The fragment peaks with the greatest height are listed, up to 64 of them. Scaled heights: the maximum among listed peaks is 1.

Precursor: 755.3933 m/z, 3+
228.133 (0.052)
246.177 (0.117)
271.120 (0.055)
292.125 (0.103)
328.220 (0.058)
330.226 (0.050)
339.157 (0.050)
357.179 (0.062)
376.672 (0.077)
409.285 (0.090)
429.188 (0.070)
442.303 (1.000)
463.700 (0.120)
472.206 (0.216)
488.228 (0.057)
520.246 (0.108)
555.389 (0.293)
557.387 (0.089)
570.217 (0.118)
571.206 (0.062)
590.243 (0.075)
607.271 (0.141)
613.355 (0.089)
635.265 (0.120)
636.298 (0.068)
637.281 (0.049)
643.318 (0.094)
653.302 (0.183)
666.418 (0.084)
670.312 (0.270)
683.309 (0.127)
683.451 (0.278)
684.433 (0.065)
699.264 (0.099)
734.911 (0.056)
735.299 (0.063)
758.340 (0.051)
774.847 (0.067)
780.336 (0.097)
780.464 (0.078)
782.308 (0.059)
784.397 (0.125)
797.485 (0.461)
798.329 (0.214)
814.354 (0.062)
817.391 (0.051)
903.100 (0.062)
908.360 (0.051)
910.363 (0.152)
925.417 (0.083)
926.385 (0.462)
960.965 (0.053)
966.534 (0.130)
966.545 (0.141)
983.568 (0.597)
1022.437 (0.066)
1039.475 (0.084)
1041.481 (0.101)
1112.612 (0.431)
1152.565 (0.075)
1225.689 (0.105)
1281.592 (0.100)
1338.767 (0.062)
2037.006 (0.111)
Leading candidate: NLEDYYQILEWNQLPVVK - very high
Precursor error: +2.5 ppm | Intensity explained: 65% | Cleavages seen: 14 of 17 | Source protein: Coproporphyrinogen-III oxidase (SAMN05444388_105287, A0A1M5PB90) | Residues: 343-360 | Order not shown by the fragments: N1-L2, P15-V16, V17-K18
Ion assignments:
- 246.18: y2
- 442.30: y4
- 555.39: y5
- 683.45: y6
- 797.49: y7
- 983.57: y8
- 1112.61: y9
- 1225.69: y10
- 613.36: y10++
- 1338.77: y11
- 2037.01: y16
- 228.13: b2
- 357.18: b3
- 472.21: b4
- 635.27: b5
- 798.33: b6
- 926.39: b7
- 1039.48: b8
- 1152.57: b9
- 1281.59: b10
- 328.22: y3-NH3
- 666.42: y6-NH3
- 780.46: y7-NH3
- 966.55: y8-NH3
- 1022.44: b8-NH3
- 607.27: a5
- 429.19: WNQ internal
- 570.22: DYYQ internal
- 571.21: EDYY internal

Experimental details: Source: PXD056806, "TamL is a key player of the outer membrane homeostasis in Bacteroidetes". The sample was obtained from Flavobacterium johnsoniae. Conditions of this sample: medium: CYE medium. The protease here was trypsin. Measured on timsTOF Pro.